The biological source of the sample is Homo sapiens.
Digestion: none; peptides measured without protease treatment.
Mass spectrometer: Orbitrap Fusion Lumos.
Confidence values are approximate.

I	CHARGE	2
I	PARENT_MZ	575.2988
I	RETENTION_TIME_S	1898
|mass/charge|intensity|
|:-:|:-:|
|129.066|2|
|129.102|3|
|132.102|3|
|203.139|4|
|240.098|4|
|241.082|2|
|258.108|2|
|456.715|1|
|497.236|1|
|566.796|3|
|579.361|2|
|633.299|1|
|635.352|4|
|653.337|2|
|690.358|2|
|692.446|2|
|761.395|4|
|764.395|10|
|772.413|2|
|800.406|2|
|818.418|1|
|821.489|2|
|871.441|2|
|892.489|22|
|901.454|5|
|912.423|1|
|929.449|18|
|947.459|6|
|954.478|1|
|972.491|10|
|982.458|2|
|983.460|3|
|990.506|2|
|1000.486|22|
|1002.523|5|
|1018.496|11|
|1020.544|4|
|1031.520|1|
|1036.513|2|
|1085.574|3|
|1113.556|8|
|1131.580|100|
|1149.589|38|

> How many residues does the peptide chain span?
9 residues long.

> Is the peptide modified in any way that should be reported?
No.

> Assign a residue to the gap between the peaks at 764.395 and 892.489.
The gap comes to 128.094. The residue that fits is lysine (K), residue mass 128.095.

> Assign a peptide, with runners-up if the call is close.
  EQKERFEAL - firm, 99%

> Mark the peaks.
1149.589: parent | 1000.486: b8-H2O | 892.489: y7 | 929.449: b7-H2O | 1018.496: b8 | 764.395: y6 | 947.459: b7 | 635.352: y5 | 1020.544: y8 | 240.098: b2-H2O | 203.139: y2 | 132.102: y1 | 800.406: b6-H2O | 990.506: a8 | 258.108: b2 | 653.337: b5-H2O | 241.082: b2-NH3 | 818.418: b6 | 497.236: b4-H2O

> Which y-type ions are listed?
y1, y2, y5, y6, y7 and y8.